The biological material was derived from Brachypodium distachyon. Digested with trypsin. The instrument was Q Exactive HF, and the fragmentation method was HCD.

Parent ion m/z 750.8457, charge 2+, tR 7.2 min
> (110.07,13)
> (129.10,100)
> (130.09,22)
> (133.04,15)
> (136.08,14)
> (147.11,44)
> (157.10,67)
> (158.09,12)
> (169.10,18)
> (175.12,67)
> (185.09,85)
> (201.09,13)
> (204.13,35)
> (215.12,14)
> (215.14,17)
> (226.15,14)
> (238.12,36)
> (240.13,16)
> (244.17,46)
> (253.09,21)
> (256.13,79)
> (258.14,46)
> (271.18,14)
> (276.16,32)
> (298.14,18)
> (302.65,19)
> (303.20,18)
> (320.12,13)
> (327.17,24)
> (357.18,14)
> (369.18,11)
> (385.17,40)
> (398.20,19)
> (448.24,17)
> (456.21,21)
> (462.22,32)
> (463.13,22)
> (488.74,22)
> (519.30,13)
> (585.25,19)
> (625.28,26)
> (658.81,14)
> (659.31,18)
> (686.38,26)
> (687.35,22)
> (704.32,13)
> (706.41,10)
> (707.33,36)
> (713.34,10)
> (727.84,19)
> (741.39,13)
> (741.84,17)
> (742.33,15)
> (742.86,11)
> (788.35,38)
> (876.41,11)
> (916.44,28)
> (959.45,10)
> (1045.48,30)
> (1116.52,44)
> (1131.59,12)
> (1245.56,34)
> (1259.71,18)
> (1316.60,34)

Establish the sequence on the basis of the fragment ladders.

The precursor ion at m/z 750.8457 carries charge 2+, so its neutral mass is 1499.677 Da.

Here is the y series, read from the C-terminus and starting from water plus a proton (19.018):
y1 147.11: +128.09 = K
y2 276.16: +129.05 = possibly E
y(n) 462.22: +186.06 = perhaps W, or A + D, or E + G (order unknown)
y(n) 625.28: +163.06 = Y
y(n) 788.35: +163.07 = Y
y(n) 916.44: +128.09 = K
y(n) 1045.48: +129.04 = E
y(n) 1116.52: +71.04 = A
y(n) 1245.56: +129.04 = E
y(n) 1316.60: +71.04 = A
End of the y ladder to MH+: 184.08 = perhaps P + S (order unknown)

b series, reading in from the N-terminus, initial value a proton (1.007):
b2 185.09: +184.08 = perhaps P + S (order unknown)
b3 256.13: +71.04 = A
b4 385.17: +129.04 = E
b5 456.21: +71.04 = A
b6 585.25: +129.04 = E
b7 713.34: +128.09 = K
b8 876.41: +163.07 = Y

Together the steps give {184.08}AEAEKYY{186.06}{129.05}K, with each open stretch written as its mass.

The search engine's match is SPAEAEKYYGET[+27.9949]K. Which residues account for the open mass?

SP weighs 184.085, for the gap of 184.08.
GE weighs 186.064, for the gap of 186.06.
T[+27.9949] weighs 129.043, for the gap of 129.05.
Peptide mass: 1499.678 Da (calculated).

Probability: 0.90
Assignments: 129.10 is y1-H2O, 185.09 is b2, 256.13 is b3, 157.10 is a2, 258.14 is y2-H2O, 147.11 is y1, 1116.52 is y9, 385.17 is b4, 788.35 is y6, 707.33 is y12++, 238.12 is b3-H2O, 1245.56 is y10, 1316.60 is y11, 462.22 is y4, 276.16 is y2, 1045.48 is y8, 916.44 is y7, 625.28 is y5, 130.09 is y1-NH3, 456.21 is b5, 585.25 is b6, 298.14 is internal PAE, 659.31 is y11++ isotope, 169.10 is internal PA, 741.84 is parent-H2O++, 742.33 is parent-NH3++, 658.81 is y11++, 357.18 is b7++, 136.08 is immonium Y, 201.09 is internal AE, 369.18 is internal PAEA, 876.41 is b8, 713.34 is b7